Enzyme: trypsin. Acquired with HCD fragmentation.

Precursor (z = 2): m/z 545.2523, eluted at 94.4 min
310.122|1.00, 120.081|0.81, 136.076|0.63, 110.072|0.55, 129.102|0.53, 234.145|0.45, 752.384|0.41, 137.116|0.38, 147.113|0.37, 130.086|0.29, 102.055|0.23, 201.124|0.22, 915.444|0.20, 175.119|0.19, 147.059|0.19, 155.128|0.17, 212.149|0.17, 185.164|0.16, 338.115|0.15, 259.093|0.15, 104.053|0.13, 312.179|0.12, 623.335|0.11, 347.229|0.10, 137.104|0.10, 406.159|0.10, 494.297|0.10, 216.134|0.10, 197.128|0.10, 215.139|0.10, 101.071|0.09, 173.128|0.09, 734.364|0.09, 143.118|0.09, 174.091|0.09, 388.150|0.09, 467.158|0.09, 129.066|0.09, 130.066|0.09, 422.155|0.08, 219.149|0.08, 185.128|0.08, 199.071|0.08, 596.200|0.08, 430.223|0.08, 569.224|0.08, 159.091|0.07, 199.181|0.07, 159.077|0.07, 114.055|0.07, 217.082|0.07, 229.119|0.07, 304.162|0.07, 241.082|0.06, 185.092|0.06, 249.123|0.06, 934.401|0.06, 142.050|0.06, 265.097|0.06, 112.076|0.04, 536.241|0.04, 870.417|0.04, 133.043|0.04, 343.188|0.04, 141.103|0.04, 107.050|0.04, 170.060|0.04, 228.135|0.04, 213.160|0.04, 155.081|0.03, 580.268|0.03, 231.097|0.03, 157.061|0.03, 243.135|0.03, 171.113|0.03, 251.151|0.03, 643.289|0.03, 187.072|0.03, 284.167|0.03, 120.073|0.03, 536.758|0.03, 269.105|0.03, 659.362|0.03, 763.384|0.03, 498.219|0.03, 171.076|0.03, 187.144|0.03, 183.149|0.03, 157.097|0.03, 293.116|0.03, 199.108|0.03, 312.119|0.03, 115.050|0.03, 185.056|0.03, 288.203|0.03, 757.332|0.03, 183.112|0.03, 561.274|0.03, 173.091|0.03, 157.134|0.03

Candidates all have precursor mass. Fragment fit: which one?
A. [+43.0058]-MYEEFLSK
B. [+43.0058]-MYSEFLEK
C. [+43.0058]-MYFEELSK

[+43.0058]-MYEEFLSK, labeled A. The b and y ions that match come to 11 for A, 4 for B and 6 for C.

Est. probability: 0.99
Peak annotations:
mz,ion
102.055,E immonium
104.053,M immonium
120.081,F immonium
129.102,y1-H2O
130.086,y1-NH3
136.076,Y immonium
147.059,a1
147.113,y1
173.128,internal LS-CO
183.112,internal LS-H2O
201.124,internal LS
216.134,y2-H2O
231.097,internal EE-CO
234.145,y2
241.082,internal EE-H2O
259.093,internal EE
310.122,a2
312.179,y5(2+)
338.115,b2
347.229,y3
388.150,internal EEF-H2O
406.159,internal EEF
422.155,internal YEE
467.158,b3
494.297,y4
536.241,precursor-H2O(2+)
569.224,internal YEEF
596.200,b4
623.335,y5
734.364,y6-H2O
752.384,y6
915.444,y7